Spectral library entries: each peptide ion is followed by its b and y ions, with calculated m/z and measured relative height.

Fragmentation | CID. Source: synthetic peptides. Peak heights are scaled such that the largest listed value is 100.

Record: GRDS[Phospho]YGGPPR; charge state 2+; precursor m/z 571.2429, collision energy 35
* Masse 175.119, Int. 12 [y1]
* Masse 214.130, Int. 11 [b2]
* Masse 242.137, Int. 2 [y5++]
* Masse 272.172, Int. 8 [y2]
* Masse 323.669, Int. 3 [y6++]
* Masse 329.157, Int. 53 [b3]
* Masse 330.113, Int. 8 [b5++]
* Masse 358.624, Int. 3 [b6++]
* Masse 369.224, Int. 66 [y3]
* Masse 387.134, Int. 5 [b7++]
* Masse 407.168, Int. 2 [y7++]
* Masse 426.246, Int. 32 [y4]
* Masse 464.682, Int. 4 [y8++]
* Masse 483.267, Int. 56 [y5]
* Masse 484.187, Int. 22 [b9++]
* Masse 496.155, Int. 32 [b4]
* Masse 542.732, Int. 29 [y9++]
* Masse 646.331, Int. 100 [y6]
* Masse 659.219, Int. 5 [b5]
* Masse 716.240, Int. 26 [b6]
* Masse 773.261, Int. 47 [b7]
* Masse 813.329, Int. 39 [y7]
* Masse 870.314, Int. 7 [b8]
* Masse 928.356, Int. 11 [y8]
* Masse 967.367, Int. 7 [b9]

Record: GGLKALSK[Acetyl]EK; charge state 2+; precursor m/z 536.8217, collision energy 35
* Masse 228.134, Int. 2 [b3]
* Masse 270.679, Int. 2 [b6++]
* Masse 276.155, Int. 7 [y2]
* Masse 356.229, Int. 9 [b4]
* Masse 359.211, Int. 1 [y6++]
* Masse 399.248, Int. 3 [b8++]
* Masse 423.258, Int. 29 [y7++]
* Masse 427.266, Int. 18 [b5]
* Masse 446.261, Int. 7 [y3]
* Masse 463.769, Int. 2 [b9++]
* Masse 479.800, Int. 11 [y8++]
* Masse 508.311, Int. 17 [y9++]
* Masse 533.293, Int. 3 [y4]
* Masse 540.350, Int. 3 [b6]
* Masse 627.382, Int. 5 [b7]
* Masse 646.377, Int. 48 [y5]
* Masse 717.414, Int. 100 [y6]
* Masse 797.488, Int. 10 [b8]
* Masse 845.509, Int. 13 [y7]
* Masse 926.531, Int. 39 [b9]

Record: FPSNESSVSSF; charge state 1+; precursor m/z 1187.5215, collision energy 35
* Masse 446.203, Int. 8 [b4]
* Masse 526.251, Int. 2 [y5]
* Masse 575.246, Int. 58 [b5]
* Masse 613.283, Int. 4 [y6]
* Masse 662.278, Int. 25 [b6]
* Masse 742.325, Int. 6 [y7]
* Masse 749.310, Int. 16 [b7]
* Masse 848.378, Int. 100 [b8]
* Masse 856.368, Int. 8 [y8]
* Masse 935.411, Int. 29 [b9]
* Masse 943.400, Int. 10 [y9]
* Masse 1022.443, Int. 49 [b10]
* Masse 1040.453, Int. 49 [y10]